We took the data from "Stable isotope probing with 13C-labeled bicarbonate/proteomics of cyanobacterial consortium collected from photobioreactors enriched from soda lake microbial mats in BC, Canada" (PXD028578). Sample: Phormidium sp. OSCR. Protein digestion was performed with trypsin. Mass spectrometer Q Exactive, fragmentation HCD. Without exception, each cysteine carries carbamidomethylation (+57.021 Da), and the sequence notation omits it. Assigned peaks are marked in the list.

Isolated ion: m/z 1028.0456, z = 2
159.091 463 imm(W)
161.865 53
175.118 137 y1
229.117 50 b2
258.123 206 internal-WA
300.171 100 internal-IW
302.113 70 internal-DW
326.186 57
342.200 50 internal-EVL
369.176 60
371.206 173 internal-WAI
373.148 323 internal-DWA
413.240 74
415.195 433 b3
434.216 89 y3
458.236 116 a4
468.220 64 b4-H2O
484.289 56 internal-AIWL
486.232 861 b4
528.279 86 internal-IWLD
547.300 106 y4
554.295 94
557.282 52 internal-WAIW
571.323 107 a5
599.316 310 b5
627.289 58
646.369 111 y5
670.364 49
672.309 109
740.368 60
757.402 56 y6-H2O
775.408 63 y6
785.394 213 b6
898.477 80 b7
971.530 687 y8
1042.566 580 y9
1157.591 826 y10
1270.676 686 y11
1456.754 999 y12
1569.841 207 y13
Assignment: LDWAIWLDAPVEVLMQR (0.99)
Modifications: none
Elemental formula: C96H147N23O25S
Calculated monoisotopic mass: 2054.0659 Da
Cleavages seen: 13 of 16
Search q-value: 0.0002
Measured neutral mass: 2054.077 Da